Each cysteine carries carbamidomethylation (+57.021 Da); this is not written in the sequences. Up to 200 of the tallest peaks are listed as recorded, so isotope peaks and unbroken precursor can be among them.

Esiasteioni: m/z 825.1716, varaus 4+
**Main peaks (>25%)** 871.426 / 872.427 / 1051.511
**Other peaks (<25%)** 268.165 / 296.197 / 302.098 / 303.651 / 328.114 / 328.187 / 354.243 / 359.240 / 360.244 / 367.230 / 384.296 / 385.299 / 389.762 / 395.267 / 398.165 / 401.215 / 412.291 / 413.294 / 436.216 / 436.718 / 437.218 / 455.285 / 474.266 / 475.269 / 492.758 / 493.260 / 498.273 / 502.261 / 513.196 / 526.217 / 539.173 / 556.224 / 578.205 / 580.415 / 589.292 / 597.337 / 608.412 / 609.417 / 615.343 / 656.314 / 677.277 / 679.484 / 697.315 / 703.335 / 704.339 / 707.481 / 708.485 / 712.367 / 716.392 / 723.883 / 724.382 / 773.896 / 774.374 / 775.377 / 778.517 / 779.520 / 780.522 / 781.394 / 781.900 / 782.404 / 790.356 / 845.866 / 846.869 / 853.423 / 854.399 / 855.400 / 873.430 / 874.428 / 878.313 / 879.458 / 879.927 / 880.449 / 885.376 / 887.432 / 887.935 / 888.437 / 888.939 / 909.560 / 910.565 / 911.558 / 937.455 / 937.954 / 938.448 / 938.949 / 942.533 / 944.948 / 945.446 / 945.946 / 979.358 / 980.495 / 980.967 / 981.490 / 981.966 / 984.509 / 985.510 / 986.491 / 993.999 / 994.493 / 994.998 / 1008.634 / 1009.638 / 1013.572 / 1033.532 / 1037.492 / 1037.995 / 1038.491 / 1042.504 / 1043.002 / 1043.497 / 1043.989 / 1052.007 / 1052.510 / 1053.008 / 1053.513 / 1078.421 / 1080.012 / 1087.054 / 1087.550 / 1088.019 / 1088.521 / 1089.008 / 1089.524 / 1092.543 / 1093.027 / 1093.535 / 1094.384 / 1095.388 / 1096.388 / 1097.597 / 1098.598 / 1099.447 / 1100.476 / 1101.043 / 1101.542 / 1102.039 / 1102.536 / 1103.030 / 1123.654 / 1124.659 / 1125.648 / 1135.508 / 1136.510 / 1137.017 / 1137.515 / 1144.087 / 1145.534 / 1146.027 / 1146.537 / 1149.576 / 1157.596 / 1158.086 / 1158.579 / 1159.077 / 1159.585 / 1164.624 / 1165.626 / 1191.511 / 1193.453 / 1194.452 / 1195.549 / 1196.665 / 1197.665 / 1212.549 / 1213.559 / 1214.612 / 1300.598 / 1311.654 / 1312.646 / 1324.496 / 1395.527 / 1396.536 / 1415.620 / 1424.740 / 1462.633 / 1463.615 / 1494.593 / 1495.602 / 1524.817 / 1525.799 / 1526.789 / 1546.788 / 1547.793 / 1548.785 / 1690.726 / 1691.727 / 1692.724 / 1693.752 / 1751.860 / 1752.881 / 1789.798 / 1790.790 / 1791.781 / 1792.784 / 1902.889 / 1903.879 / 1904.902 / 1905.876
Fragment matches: 871.426: y8, 872.427: y8 iso1, 1051.511: b20++, 1052.007: b20++ iso1, 436.216: y8++, 1052.510: b20++ iso2, 1101.542: b21++ iso1, 412.291: b4, 984.509: y9, 1101.043: b21++, 1102.039: b21++ iso2, 873.430: y8 iso2, 774.374: y7, 359.240: y3, 778.517: b8, 909.560: b9, 436.718: y8++ iso1, 703.335: y6, 474.266: y4, 1053.008: b20++ iso3, 985.510: y9 iso1, 707.481: b7, 384.296: a4, 1097.597: y10, 608.412: b6, 779.520: b8 iso1, 1157.596: b22++, 937.455: b18++, 910.565: b9 iso1, 1146.027: y21++ iso1, 1145.534: y21++, 937.954: b18++ iso1, 1102.536: b21++ iso3, 1123.654: b11, 1037.995: y19++ iso1, 944.948: y17++, 1037.492: y19++, 1088.019: y20++, 413.294: b4 iso1, 945.446: y17++ iso1, 775.377: y7 iso1, 1088.521: y20++ iso1, 854.399: y8-NH3, 367.230: int(GIPV), 1196.665: y11, 708.485: b7 iso1, 1008.634: b10, 498.273: int(PVVAM), 704.339: y6 iso1, 1146.537: y21++ iso2, 1098.598: y10 iso1, 492.758: y9++, 938.448: b18++ iso2, 296.197: b6-NH3++, 556.224: int(PDDID), 1038.491: y19++ iso2, 1043.002: b20-H2O++ iso1, 1043.497: b20-H2O++ iso2, 1124.659: b11 iso1, 389.762: b8++, 773.896: b15++, 475.269: y4 iso1, 1197.665: y11 iso1, 609.417: b6 iso1, 874.428: y8 iso3, 1042.504: b20-H2O++, 945.946: y17++ iso2, 1546.788: b15, 1547.793: b15 iso1, 879.927: b17++, 994.493: b19++ iso1, 589.292: y5, 1009.638: b10 iso1, 360.244: y3 iso1, 437.218: y8++ iso2, 853.423: y8-H2O, 398.165: int(PAND), 1751.860: y16, 385.299: a4 iso1, 938.949: b18++ iso3, 1548.785: b15 iso2, 354.243: b7++, 328.114: int(PDD), 993.999: b19++, 855.400: y8-NH3 iso1, 493.260: y9++ iso1, 302.098: int(DDA), 455.285: b9++, 679.484: a7, 513.196: int(PANDD), 395.267: b4-NH3, 268.165: int(GIP), 780.522: b8 iso2, 328.187: int(IDV), 994.998: b19++ iso2, 580.415: a6
ID: KLGIPVVAMVDTNADPDDIDVIIPANDDAIR, carrying a sodium ion in place of a proton (+21.982 Da) at an undetermined site [90%]
From protein: Small ribosomal subunit protein uS2 (rpsB, Q8DS11); Protein positions: 178-208

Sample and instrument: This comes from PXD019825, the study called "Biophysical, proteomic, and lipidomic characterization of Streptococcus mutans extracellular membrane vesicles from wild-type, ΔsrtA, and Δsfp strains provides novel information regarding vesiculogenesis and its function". The analysed material came from Streptococcus mutans serotype C. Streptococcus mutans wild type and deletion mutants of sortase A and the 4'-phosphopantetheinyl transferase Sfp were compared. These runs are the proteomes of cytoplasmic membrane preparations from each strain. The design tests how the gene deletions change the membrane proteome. The sample: material: cytoplasmic membrane; medium: Terleckyj defined medium; genotype: wild type. Cleaved with trypsin. Mass spectrometer: Q Exactive HF.